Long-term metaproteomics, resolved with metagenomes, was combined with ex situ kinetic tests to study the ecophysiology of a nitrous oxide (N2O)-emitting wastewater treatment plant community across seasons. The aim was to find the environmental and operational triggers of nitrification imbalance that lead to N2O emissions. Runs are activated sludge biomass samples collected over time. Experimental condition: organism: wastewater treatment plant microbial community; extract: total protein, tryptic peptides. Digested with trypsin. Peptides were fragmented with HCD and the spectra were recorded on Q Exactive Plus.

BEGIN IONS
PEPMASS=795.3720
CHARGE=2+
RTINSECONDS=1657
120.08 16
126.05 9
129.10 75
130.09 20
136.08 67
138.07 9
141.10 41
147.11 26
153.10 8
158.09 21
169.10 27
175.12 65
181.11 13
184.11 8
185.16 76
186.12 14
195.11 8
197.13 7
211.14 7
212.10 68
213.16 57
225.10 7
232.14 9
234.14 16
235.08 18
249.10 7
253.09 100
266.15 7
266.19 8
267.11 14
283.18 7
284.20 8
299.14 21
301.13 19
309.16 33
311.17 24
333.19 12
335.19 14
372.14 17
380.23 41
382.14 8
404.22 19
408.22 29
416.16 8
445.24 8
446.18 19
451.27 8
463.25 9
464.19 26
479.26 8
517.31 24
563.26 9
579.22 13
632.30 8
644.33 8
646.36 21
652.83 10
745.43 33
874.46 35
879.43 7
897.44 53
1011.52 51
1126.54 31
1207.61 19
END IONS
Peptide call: YYHDHEVEIATGR
Reliability: 0.99
PTMs: none | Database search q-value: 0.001 | Residues the ladder does not order: none
Fragment matches: Imm-Y = 136.08, y1-NH3 = 158.09, y1 = 175.12, y2 = 232.14, a2 = 299.14, y3 = 333.19, internal-DHE = 382.14, y4 = 404.22, internal-YHD = 416.16, b3-H2O = 446.18, b3 = 464.19, y5 = 517.31, b4 = 579.22, y11^2 = 632.30, y6 = 646.36, y7 = 745.43, y8 = 874.46, y9 = 1011.52, y10 = 1126.54